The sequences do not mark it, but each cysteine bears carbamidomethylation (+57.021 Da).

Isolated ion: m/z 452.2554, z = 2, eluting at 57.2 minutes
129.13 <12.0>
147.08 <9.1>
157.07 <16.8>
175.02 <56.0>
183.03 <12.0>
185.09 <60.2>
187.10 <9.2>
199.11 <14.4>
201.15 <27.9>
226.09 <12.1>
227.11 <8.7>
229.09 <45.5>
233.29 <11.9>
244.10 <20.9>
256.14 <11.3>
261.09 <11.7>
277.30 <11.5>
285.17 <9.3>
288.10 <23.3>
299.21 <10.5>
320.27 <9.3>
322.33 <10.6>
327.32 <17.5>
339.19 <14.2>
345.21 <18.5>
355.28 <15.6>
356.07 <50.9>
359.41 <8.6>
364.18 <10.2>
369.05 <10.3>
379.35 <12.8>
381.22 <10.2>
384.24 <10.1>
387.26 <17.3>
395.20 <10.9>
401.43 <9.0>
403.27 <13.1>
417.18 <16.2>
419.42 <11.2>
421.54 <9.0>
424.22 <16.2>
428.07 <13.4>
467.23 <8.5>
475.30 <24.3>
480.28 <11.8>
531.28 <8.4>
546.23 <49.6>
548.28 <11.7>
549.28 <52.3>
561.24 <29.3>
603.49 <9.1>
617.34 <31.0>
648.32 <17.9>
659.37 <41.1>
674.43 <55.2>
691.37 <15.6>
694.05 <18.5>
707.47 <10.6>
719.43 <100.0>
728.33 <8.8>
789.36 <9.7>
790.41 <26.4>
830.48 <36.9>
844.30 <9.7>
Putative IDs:
  IAAVAEAMK	near certain, 98%
Modifications: none
Bonds covered: 5 of 8
Precursor neutral mass: 902.496 Da
Identified fragments:
y1-H2O+ 129.13
y1+ 147.08
a2+ 157.07
b2+ 185.09
b3+ 256.14
y2-NH3+ 261.09
b4+ 355.28
y5-H2O+ 531.28
y5+ 549.28
y6+ 648.32
y7+ 719.43
y8+ 790.41

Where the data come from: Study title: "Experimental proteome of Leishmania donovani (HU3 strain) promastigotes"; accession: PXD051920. The sample analysed here came from Leishmania donovani. Sample conditions: strain: HU3; material: promastigote cells; time: mid-logarithmic growth phase; medium: RPMI with 10% fetal bovine serum and hemin. The peptides come from proteins digested with trypsin. Instrument for these spectra: LTQ Orbitrap Velos. MS2 resolution: low (0.5 m/z tolerance).